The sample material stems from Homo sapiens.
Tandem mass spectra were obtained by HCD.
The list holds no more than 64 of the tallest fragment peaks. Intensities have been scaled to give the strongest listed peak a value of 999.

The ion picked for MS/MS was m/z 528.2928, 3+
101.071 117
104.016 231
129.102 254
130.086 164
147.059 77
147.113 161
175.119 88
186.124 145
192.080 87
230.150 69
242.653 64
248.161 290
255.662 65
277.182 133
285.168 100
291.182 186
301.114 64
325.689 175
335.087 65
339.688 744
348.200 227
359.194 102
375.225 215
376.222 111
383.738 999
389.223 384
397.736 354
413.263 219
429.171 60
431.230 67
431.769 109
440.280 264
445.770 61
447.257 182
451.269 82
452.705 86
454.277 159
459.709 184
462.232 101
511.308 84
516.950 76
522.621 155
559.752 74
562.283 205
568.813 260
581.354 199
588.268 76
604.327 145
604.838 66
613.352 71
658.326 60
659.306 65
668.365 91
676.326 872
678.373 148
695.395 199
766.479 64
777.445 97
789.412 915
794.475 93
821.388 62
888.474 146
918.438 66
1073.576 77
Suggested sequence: RQKPANVLNDAQTK
Posterior probability: 99%
Modifications: none
Precursor mass error: -1.3 ppm
Intensity explained: 67%
From protein: Thyroglobulin (TG, P01266)
Position in protein: 2455-2468
Stretches of unproven order: R1-Q2
Annotation:
101.071 117 Imm-Q
104.016 231 ?
129.102 254 y1-18
130.086 164 y1-17
147.059 77 ?
147.113 161 y1
175.119 88 ?
186.124 145 ?
192.080 87 ?
230.150 69 y2-18
242.653 64 ?
248.161 290 y2
255.662 65 b4^2+
277.182 133 ?
285.168 100 b2
291.182 186 b5^2+
301.114 64 internal NDA
325.689 175 ?
335.087 65 ?
339.688 744 b6-17^2+
348.200 227 b6^2+
359.194 102 y3-17
375.225 215 ?
376.222 111 y3
383.738 999 ?
389.223 384 b7-17^2+
397.736 354 b7^2+
413.263 219 b3
429.171 60 internal NDAQ
431.230 67 ?
431.769 109 ?
440.280 264 ?
445.770 61 b8-17^2+
447.257 182 y4
451.269 82 ?
452.705 86 ?
454.277 159 b8^2+
459.709 184 ?
462.232 101 ?
511.308 84 ?
516.950 76 ?
522.621 155 p-17^3+
559.752 74 ?
562.283 205 y5
568.813 260 b10^2+
581.354 199 b5
588.268 76 ?
604.327 145 b11^2+
604.838 66 ?
613.352 71 ?
658.326 60 y6-18
659.306 65 y6-17
668.365 91 b12^2+
676.326 872 y6
678.373 148 b6-17
695.395 199 b6
766.479 64 ?
777.445 97 b7-17
789.412 915 y7
794.475 93 b7
821.388 62 ?
888.474 146 y8
918.438 66 ?
1073.576 77 ?